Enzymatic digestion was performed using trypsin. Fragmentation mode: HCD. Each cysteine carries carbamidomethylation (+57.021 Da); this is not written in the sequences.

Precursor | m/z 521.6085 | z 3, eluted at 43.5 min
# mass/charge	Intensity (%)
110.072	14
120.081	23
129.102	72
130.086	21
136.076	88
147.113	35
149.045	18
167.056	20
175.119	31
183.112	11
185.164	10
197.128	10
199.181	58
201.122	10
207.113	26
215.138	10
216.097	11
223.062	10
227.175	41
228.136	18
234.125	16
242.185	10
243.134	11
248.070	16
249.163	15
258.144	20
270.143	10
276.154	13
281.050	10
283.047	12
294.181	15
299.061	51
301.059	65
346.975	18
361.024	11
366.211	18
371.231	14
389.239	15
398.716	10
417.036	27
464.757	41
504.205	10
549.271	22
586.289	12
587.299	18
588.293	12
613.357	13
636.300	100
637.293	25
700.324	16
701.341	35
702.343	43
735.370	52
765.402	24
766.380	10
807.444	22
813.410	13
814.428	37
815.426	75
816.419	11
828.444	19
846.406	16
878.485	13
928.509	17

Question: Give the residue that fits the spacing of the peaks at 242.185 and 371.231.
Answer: The gap comes to 129.046. The residue that fits is glutamate (E), residue mass 129.043.

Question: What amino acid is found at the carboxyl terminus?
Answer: Lysine, written K.

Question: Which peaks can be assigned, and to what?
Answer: 129.102 = y1-H2O, 130.086 = y1-NH3, 147.113 = y1, 242.185 = b2, 258.144 = y2-H2O, 276.154 = y2, 371.231 = b3, 389.239 = y3, 549.271 = y4, 613.357 = b5, 636.300 = y5, 735.370 = y6, 828.444 = b7, 846.406 = y7-NH3

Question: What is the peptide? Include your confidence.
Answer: {"LKELESQVSCLEK": "99%"}

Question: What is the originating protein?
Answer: Ribosome-binding protein 1 (Rrbp1, Q99PL5), residues 1189 to 1201.

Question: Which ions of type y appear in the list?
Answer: y1, y2, y3, y4, y5 and y6.